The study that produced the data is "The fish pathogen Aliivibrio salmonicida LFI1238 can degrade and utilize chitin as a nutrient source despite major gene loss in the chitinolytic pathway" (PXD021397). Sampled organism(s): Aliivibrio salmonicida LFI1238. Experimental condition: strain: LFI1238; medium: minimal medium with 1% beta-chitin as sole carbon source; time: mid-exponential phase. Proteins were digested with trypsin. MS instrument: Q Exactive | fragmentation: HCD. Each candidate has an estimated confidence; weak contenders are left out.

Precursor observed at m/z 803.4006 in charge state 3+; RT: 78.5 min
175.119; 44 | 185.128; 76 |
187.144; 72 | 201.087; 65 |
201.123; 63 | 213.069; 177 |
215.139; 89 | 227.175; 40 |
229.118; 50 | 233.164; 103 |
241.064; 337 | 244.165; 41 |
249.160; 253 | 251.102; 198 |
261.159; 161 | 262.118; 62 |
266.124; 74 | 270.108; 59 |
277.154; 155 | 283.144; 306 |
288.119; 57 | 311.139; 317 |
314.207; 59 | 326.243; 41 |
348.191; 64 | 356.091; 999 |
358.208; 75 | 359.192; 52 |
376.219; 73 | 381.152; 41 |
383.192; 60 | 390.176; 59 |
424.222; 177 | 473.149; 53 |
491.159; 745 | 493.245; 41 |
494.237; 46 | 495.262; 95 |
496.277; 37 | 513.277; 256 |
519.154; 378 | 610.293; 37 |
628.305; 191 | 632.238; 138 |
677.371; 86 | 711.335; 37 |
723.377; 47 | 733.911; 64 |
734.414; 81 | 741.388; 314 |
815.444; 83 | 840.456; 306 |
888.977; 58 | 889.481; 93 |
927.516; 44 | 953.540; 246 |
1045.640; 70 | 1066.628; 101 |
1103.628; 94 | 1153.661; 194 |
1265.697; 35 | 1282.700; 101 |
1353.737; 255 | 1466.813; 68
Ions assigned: y3 = 376.22; y4 = 513.28; y5 = 628.31; y6 = 741.39; y7 = 840.46; y8 = 953.54; y9 = 1066.63; y10 = 1153.66; y11 = 1282.70; y12 = 1353.74; y12++ = 677.37; y13 = 1466.81; y13++ = 733.91; y14++ = 815.44; y15++ = 888.98; b2 = 241.06; b3 = 356.09; b4 = 519.15; b5 = 632.24; y3-H2O = 358.21; y3-NH3 = 359.19; y4-H2O = 495.26; y5-H2O = 610.29; y6-H2O = 723.38; a2 = 213.07; a4 = 491.16; int IA = 185.13; int AE = 201.09; int SL = 201.12; int LL = 227.18; int ID = 229.12; int LF-CO = 233.16; int YL-CO = 249.16; int LF = 261.16; int HQ = 266.12; int AES-H2O = 270.11; int YL = 277.15; int FY-CO = 283.14; int AES = 288.12; int FY = 311.14; int SLL = 314.21; int LLV = 326.24; int YIA = 348.19; int DHQ = 381.15; int YLF = 424.22; int IDHQ = 494.24; y13++ iso1 = 734.41; y15++ iso1 = 889.48
What it could be: {"C[Pyro-carbamidomethyl]PDYLFYIAESLLVIDHQTK": 0.75}